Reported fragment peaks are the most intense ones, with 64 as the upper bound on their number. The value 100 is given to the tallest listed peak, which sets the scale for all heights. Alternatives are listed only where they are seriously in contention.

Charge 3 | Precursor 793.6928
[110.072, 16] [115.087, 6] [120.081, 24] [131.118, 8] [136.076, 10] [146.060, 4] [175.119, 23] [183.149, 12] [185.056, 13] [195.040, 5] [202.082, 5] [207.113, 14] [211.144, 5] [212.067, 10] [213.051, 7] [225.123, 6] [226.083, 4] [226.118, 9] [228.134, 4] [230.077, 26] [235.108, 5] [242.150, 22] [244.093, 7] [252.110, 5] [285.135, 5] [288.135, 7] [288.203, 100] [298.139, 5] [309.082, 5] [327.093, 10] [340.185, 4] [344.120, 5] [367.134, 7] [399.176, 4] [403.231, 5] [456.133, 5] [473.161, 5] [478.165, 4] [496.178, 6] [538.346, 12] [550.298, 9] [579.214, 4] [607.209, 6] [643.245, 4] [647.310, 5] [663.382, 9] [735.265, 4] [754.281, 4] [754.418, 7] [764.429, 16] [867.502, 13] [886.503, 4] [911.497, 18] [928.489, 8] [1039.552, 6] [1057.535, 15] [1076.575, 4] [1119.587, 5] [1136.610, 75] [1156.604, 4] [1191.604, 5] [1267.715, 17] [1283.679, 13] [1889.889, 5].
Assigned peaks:
ion	m/z
y1	175.119
y2	288.203
y3	403.231
y4	550.298
y5	663.382
y6	764.429
y7	911.497
y8	1039.552
y9	1136.610
y10	1283.679
b2	230.077
b3	344.120
b4	473.161
y9-NH3	1119.587
y15-NH3	1889.889
b2-H2O	212.067
b2-NH3	213.051
b3-NH3	327.093
b4-NH3	456.133
a2	202.082
int NE-H2O	226.083
int PQ	226.118
int NE	244.093
int NH	252.110
int HF	285.135
int DNH	367.134
int NHF	399.176
int EDNH	496.178
imm(H)	110.072
imm(F)	120.081
Sequences that fit:
  DNNEQEDNHFPQFTLFDIR (0.99)
Mods: none | Precursor mass error: +0.1 ppm | Explained intensity: 64% | Bond coverage: 13 of 18 | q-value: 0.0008 | From protein: tRNA (guanine(9)-N(1))-methyltransferase (LOC118266685, A0A9R0EIG5) | Order not fixed by the main ion series: D1-N2, Q5-H9

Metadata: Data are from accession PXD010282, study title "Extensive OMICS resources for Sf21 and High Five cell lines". Species listed for the study: Spodoptera frugiperda and Trichoplusia ni. Sample conditions: strain: Sf21; material: cells; extract: tryptic peptides, high pH reversed-phase prefractionated; method: MaxQuant Andromeda peak list, HCD FTMS. Protein digestion was performed with trypsin. Where isotope peaks gave a fragment's charge, it was converted to its singly charged m/z.